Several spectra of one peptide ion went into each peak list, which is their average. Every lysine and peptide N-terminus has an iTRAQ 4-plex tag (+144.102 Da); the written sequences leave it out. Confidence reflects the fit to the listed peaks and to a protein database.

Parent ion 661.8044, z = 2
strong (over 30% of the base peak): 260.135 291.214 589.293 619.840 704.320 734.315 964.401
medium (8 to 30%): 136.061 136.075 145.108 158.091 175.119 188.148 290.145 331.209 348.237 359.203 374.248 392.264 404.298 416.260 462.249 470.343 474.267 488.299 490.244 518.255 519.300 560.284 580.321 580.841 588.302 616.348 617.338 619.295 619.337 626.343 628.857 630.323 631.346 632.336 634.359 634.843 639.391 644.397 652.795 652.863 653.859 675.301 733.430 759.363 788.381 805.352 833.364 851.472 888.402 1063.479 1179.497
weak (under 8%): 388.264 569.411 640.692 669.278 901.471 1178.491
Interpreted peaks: 175.119 = y1, 290.145 = y2, 518.255 = y4, 589.293 = y5, 704.320 = y6, 833.364 = y7, 964.401 = y8, 1063.479 = y9, 260.135 = b1, 359.203 = b2, 490.244 = b3, 734.315 = b5, 805.352 = b6, 158.091 = y1-NH3, 331.209 = a2, 462.249 = a3, 652.795 = parent-H2O^2+, 145.108 = whole tag
First choice: DVMEDAVEDR
Match confidence: almost certain
Mods: only the fixed ones | Calculated monoisotopic mass: 1321.5942 Da | Order not shown by the fragments: V7-E8

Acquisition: Sample: Plasmodium falciparum. Fragmented by HCD.